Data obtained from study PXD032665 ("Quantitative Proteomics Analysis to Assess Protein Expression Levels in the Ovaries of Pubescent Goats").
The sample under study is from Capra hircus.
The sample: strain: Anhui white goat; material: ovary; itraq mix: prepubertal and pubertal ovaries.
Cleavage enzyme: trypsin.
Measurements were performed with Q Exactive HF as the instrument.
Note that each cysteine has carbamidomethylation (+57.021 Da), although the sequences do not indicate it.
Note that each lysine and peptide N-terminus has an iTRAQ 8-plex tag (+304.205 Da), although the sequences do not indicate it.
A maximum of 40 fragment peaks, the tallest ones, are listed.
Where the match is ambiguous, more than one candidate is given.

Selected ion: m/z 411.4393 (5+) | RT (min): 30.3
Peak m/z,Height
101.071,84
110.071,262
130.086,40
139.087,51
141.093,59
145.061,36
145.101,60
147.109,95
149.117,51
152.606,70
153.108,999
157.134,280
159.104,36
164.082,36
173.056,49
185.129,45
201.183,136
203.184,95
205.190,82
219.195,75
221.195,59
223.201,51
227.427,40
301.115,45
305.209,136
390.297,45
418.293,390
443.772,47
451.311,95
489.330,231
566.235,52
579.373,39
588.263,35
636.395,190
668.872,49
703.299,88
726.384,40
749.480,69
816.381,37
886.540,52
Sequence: LAIDGQQHHLGGAK
Assignment confidence: very strong
Modified residues: only the fixed ones | Calculated monoisotopic mass: 2052.1690 Da | Precursor error: -4.3 ppm | Order taken from the database: G5-H8, G12-A13
Peak identities: 418.293 -> b1; 110.071 -> immonium H; 489.330 -> b2; 636.395 -> y4; 305.209 -> whole tag; 451.311 -> y1; 101.071 -> immonium Q; 749.480 -> y5; 886.540 -> y6; 668.872 -> y10^2; 443.772 -> y6^2; 301.115 -> int(DGQ); 390.297 -> a1; 726.384 -> y11^2; 579.373 -> y3